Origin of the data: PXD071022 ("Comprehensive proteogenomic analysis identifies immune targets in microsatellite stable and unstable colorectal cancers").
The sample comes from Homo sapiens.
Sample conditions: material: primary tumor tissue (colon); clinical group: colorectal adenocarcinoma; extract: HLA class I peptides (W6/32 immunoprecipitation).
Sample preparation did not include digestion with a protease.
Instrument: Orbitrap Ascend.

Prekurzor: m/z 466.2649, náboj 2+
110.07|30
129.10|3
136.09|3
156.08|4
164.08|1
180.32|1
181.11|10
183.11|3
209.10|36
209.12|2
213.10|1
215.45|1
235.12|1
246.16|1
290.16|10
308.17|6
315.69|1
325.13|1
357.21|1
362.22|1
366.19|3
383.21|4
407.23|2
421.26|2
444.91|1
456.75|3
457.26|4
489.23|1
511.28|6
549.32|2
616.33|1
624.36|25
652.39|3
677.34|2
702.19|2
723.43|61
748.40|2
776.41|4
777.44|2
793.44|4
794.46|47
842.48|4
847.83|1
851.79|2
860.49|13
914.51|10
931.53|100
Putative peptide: HAVLQHRA
Confidence in the match: 99%
Precursor mass error: +0.5 ppm | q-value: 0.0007 | Taxon: Homo sapiens | Neutral mass: 930.515 Da | Order taken from the database: none
Peak identities: imm H (110.07), a2 (181.11), b2 (209.10), y2 (246.16), b3-H2O (290.16), b3 (308.17), y6++ (362.22), y3-NH3 (366.19), y3 (383.21), b4 (421.26), precursor-H2O++ (457.26), y4 (511.28), b5 (549.32), y5 (624.36), y6 (723.43), y7-NH3 (777.44), y7 (794.46), b7 (842.48), precursor (931.53)